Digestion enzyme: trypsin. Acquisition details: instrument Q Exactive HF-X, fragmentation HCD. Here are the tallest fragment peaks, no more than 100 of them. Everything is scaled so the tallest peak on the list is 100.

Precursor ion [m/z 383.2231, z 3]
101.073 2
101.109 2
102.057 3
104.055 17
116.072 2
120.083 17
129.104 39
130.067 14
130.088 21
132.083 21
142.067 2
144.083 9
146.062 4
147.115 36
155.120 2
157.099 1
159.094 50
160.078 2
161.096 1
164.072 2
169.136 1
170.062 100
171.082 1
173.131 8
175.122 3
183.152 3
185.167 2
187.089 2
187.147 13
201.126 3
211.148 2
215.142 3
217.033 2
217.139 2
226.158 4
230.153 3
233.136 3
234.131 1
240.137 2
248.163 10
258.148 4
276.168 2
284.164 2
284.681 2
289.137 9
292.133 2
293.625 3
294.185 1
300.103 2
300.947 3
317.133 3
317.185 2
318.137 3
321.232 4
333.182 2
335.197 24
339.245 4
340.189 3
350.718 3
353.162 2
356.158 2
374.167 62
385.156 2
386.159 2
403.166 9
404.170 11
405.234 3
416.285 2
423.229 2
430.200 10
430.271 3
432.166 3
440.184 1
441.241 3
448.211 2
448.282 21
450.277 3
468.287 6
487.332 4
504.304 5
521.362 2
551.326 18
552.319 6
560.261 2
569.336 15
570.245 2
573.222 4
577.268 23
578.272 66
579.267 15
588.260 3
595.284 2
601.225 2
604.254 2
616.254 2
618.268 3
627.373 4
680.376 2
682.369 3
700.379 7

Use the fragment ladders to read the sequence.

Given a precursor m/z of 383.2231 and a charge of 3+, the neutral mass equals 1146.647 Da.

y ions, from the C-terminus, starting at water plus a proton (19.018):
y1 147.115: +128.097 = K
y2 248.163: +101.048 = T
y3 335.197: +87.034 = S
y4 448.282: +113.085 = L/I
y6 680.376: +232.094 = a gap, perhaps M + T
From the last y ion to the whole peptide (MH+): 467.28 = an unresolved gap

b series from the N-terminal end, starting value H+ (1.007):
b2 226.158: +225.151 = a gap, perhaps K + P
b3 339.245: +113.087 = L/I
b4 468.287: +129.042 = E
b5 569.336: +101.049 = T
b6 700.379: +131.043 = M

These singly charged ions give only part of the sequence: <gap 225.151>LETMLSTK. I and L are not distinguished.

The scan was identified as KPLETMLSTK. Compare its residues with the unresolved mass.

KP weighs 225.148, for the gap of 225.151.
Calculated mass 1146.632 Da; observed 1146.647 Da.

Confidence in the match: near certain
Assigned peaks: 159.094 -> y3-H2O^2, 129.104 -> y1-H2O, 147.115 -> y1, 335.197 -> y3, 448.282 -> y4, 130.088 -> y1-NH3, 551.326 -> b5-H2O, 104.055 -> M immonium, 569.336 -> b5, 248.163 -> y2, 700.379 -> b6, 468.287 -> b4, 321.232 -> b3-H2O, 226.158 -> b2, 339.245 -> b3, 230.153 -> y2-H2O, 430.271 -> y4-H2O, 450.277 -> b4-H2O, 102.057 -> E immonium, 340.189 -> int PLE, 682.369 -> b6-H2O, 441.241 -> int PLET, 276.168 -> b5-H2O^2, 680.376 -> y6, 317.185 -> y3-H2O, 101.109 -> a1, 116.072 -> y2-NH3^2